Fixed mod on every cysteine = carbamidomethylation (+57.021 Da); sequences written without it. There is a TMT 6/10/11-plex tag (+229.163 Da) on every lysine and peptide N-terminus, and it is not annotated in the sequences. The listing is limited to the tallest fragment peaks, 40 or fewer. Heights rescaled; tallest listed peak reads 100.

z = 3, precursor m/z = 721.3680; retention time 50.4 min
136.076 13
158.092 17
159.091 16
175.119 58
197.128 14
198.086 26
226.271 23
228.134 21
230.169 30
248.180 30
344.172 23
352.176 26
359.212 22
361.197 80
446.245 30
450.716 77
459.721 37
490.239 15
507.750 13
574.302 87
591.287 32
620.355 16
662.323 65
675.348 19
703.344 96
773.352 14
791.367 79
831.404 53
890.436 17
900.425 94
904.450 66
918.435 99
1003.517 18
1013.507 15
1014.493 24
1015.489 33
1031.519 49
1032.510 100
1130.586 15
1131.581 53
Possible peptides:
1. ESQEQSLVQLEATEWR | confident, 99%
Mods: only the fixed ones
Elemental formula: C90[13C]4H149N24[15N]O33
Bonds covered: 15 of 15
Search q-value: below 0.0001
Protein: Phostensin (PPP1R18, Q6NYC8)
Residues: 247-262
Species: Homo sapiens
Precursor neutral mass: 2161.082 Da
Stretches of unproven order: none
Labelled peaks: 158.092 y1-NH3; 159.091 W immonium; 175.119 y1; 228.134 int VQ; 230.169 cleaved tag; 344.172 y2-NH3; 359.212 b1; 361.197 y2; 446.245 b2; 490.239 y3; 507.750 y8-H2O²⁺; 574.302 b3; 591.287 y4; 662.323 y5; 675.348 a4; 703.344 b4; 773.352 y6-H2O; 791.367 y6; 831.404 b5; 890.436 a6; 900.425 b6-H2O; 904.450 y7; 918.435 b6; 1003.517 a7; 1013.507 b7-H2O; 1014.493 b7-NH3; 1015.489 y8-NH3; 1031.519 b7; 1032.510 y8; 1130.586 b8; 1131.581 y9

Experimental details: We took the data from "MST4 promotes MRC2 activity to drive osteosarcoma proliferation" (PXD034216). The sample was obtained from Homo sapiens. Cleavage enzyme: trypsin. Instrument = Orbitrap Fusion; fragmentation = HCD.